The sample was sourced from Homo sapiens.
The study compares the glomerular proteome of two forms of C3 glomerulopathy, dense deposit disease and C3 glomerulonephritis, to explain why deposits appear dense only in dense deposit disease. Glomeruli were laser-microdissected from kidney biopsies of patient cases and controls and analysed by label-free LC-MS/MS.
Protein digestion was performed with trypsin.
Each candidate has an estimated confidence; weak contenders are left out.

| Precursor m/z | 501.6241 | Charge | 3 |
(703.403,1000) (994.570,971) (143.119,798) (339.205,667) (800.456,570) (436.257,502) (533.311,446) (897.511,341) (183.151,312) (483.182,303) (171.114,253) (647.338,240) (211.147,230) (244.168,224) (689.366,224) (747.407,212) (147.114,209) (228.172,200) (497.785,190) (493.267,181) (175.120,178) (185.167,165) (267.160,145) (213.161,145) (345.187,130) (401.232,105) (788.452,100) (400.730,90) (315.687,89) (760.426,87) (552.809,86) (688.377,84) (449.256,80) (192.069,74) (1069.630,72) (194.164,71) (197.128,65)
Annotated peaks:
m/z 147.114: y1
m/z 493.267: y5
m/z 400.730: y8++
m/z 449.256: y9++
m/z 994.570: y10
m/z 497.785: y10++
m/z 171.114: b2
m/z 703.403: b7
m/z 800.456: b8
m/z 897.511: b9
m/z 552.809: y11-H2O++
m/z 143.119: a2
m/z 183.151: internal PL-CO
m/z 197.128: internal VP
m/z 211.147: internal PL
m/z 339.205: internal PLQ
m/z 436.257: internal PLQP
m/z 533.311: internal PLQPP
Sequences that fit:
* AVPLQPPPPLTSASK | confident, 99%
Chemical formula: C69H115N17O20
Theoretical neutral mass: 1501.8504 Da
Backbone bonds with an ion: 8 of 14
Protein match: Laminin subunit alpha-5 (LAMA5, O15230)
Location: 3011-3025
Protein's organism: Homo sapiens